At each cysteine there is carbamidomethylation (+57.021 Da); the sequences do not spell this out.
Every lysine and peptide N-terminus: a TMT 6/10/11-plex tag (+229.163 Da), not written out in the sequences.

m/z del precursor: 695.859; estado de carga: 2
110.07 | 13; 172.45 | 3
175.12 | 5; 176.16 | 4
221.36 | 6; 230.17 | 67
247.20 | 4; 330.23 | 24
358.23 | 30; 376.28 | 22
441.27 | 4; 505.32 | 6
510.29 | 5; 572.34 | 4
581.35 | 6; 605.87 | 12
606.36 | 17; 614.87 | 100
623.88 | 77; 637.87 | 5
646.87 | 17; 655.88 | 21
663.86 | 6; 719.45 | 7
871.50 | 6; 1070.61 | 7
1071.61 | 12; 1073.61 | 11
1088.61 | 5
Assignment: QM[Oxidation]S[Phospho]LTEK
Est. probability: 0.99
Molecular formula: C50[13C]8H102N11[15N]2O21PS
Matched intensity: 39%
Organism: Mus musculus
Measured neutral mass: 1389.703 Da
Residues whose order the peaks leave open: M2-S3
Labelled peaks: 230.17 tag ion; 330.23 a1; 358.23 b1; 376.28 y1; 441.27 b2-CH4SO; 505.32 y2; 606.36 y3; 646.87 parent-H3PO4^2; 663.86 parent-CH4SO^2; 719.45 y4

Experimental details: The sample is from Mus musculus. Sample details: method: TMT labelled, phosphopeptide enrichment, LC-MS/MS. enzyme=trypsin. Fragmentation technique: HCD.